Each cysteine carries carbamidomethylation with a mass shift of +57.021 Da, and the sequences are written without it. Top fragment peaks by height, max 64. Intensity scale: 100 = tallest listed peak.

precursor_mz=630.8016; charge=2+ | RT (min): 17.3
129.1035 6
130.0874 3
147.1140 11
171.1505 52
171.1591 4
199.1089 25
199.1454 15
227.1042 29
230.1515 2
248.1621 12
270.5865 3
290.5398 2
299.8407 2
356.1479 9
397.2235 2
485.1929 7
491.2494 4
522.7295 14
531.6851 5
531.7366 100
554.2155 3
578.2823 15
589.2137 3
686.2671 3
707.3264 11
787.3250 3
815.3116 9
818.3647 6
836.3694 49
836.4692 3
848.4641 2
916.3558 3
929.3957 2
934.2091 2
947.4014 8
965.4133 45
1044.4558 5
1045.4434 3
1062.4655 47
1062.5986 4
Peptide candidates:
1. VVPEEESNETK (0.99)
Mods: none
Precursor mass error: +0.4 ppm
Share of listed intensity explained: 90%
Backbone bonds with an ion: 8 of 10
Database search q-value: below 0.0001
Protein match: Venom dipeptidyl peptidase 4 (LOC113501552, A0A7E5WD01)
Neutral mass: 1259.589 Da
Annotated peaks: y9++ 531.7366, a2 171.1505, y7 836.3694, y9 1062.4655, y8 965.4133, PE internal 227.1042, PE-CO internal 199.1089, y5 578.2823, b2 199.1454, y9-H2O++ 522.7295, y2 248.1621, y6 707.3264, y1 147.1140, PEE internal 356.1479, y8-H2O 947.4014, PEEE internal 485.1929, y7-H2O 818.3647, y1-H2O 129.1035, y9-H2O 1044.4558, y4 491.2494, y9-NH3 1045.4434, y1-NH3 130.0874, PEEESN internal 686.2671, y2-H2O 230.1515

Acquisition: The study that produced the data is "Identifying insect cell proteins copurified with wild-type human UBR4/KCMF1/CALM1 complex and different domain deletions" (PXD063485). Derived from Trichoplusia ni. Conditions of this sample: strain: High Five cells; material: purified recombinant human UBR4/KCMF1/CALM1 complex with copurified insect proteins; extract: HisTrap affinity and size-exclusion purification. The proteins were cleaved with trypsin. Precursors were fragmented using HCD; instrument: Orbitrap Exploris 480.